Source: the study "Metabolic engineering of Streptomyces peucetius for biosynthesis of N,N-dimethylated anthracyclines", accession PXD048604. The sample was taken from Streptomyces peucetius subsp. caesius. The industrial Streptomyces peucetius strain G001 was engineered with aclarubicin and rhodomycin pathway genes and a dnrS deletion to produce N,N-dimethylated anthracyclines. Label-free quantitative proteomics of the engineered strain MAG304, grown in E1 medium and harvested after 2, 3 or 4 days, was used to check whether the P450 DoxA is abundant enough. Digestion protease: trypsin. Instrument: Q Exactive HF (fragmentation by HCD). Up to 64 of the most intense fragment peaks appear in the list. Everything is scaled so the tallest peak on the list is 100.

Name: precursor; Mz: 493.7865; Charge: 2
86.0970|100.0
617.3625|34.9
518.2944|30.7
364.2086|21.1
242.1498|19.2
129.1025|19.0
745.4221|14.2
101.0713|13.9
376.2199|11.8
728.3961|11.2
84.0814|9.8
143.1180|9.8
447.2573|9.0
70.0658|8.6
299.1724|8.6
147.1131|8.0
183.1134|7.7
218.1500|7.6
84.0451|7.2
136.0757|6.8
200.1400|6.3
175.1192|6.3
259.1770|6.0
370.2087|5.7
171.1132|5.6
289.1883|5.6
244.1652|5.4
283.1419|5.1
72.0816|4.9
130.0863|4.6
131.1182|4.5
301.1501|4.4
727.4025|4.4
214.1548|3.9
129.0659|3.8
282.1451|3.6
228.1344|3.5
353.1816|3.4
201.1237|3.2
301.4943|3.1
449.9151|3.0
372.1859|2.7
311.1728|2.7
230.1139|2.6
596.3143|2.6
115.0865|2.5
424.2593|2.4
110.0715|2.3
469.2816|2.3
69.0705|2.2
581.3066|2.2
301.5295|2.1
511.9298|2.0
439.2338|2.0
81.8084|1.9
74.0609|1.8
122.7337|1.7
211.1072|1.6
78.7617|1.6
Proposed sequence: AGIQVAASAAK
Confidence in the match: 0.99
Other candidates: none
PTMs: none
Molecular formula: C42H75N13O14
Monoisotopic mass: 985.5556 Da
Protein: Gamma-aminobutyraldehyde dehydrogenase (OGH68_26705, A0ABY6ICG6)
Position in protein: 233-243
Measured neutral mass: 985.558 Da
Order not shown by the fragments: A1-G2
What each peak is: 147.1131 (y1) | 218.1500 (y2) | 289.1883 (y3) | 376.2199 (y4) | 447.2573 (y5) | 518.2944 (y6) | 617.3625 (y7) | 745.4221 (y8) | 129.0659 (b2) | 242.1498 (b3) | 370.2087 (b4) | 469.2816 (b5) | 129.1025 (y1-H2O) | 130.0863 (y1-NH3) | 200.1400 (y2-H2O) | 201.1237 (y2-NH3) | 728.3961 (y8-NH3) | 364.2086 (y8-H2O^2+) | 353.1816 (b4-NH3) | 101.0713 (a2) | 214.1548 (a3) | 143.1180 (int(GI-CO)) | 171.1132 (int(GI)) | 228.1344 (int(QV)) | 230.1139 (int(AAS)) | 299.1724 (int(GIQ)) | 301.1501 (int(AASA)) | 72.0816 (imm V) | 84.0451 (imm Q-NH3) | 84.0814 (imm K-NH3) | 86.0970 (imm L/I)